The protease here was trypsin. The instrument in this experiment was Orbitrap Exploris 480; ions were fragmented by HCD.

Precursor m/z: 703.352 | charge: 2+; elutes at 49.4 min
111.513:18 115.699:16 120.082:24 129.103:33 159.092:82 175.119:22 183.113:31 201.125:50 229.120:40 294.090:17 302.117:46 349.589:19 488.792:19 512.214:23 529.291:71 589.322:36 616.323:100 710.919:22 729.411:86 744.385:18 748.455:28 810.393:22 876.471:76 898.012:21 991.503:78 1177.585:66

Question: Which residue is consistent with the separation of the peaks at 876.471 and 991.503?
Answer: Difference 115.032, in line with aspartate (D) (residue mass 115.027).

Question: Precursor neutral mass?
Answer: First m/z − 1.00728, then × 2: 1404.689 Da.

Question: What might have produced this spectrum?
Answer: EVWDFLSPWAR - 0.99

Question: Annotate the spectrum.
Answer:
imm(F) 120.082
imm(W) 159.092
y1 175.119
a2 201.125
b2 229.120
int(WD) 302.117
b4-H2O 512.214
y4 529.291
y5 616.323
y6 729.411
y7 876.471
y8 991.503
y9 1177.585

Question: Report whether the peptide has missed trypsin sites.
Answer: Count: 0.

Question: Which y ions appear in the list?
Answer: y1, y4, y5, y6, y7, y8 and y9.

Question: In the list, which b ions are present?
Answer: b2.